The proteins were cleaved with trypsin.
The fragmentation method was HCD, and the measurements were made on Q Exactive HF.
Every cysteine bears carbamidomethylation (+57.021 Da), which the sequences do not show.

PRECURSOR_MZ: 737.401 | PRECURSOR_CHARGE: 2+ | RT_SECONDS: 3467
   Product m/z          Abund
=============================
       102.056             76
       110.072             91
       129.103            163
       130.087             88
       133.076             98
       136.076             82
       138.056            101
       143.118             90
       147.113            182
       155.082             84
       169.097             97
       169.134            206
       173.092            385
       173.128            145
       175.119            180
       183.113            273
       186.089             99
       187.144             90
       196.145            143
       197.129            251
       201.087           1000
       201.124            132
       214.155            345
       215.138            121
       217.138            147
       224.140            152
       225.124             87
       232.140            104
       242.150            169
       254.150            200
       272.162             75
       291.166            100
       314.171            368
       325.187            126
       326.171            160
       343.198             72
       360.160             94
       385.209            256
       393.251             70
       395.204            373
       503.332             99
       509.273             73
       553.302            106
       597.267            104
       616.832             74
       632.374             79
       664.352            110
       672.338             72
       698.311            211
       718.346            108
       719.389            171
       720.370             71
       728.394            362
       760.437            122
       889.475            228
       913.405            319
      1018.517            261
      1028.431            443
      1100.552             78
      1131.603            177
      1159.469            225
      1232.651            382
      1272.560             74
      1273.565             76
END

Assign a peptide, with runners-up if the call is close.
QLTLEEQESLRK (0.99)

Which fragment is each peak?
y1 +K (147.11), y4 +SLR (503.33), y5 +E (632.37), y6 +Q (760.44), y7 +E (889.48), y8 +E (1018.52), y9 +L (1131.60), y10 +T (1232.65), y10++ (616.83), b2 +QL (242.15), b3 +T (343.20), b11++ (664.35), y1-H2O (129.10), y1-NH3 (130.09), b2-H2O (224.14), b2-NH3 (225.12), b3-H2O (325.19), b3-NH3 (326.17), a2 (214.16), parent-H2O++ (728.39), imm(E) (102.06)
Probably mixed in: AELMDSQTSDYGR/2 at m/z 736.82, with y1 (175.12), b2 (201.09), y2 (232.14), b3 (314.17), y3 (395.20), y5 (597.27), y6 (698.31), y8 (913.41), y9 (1028.43), y10 (1159.47), y11 (1272.56)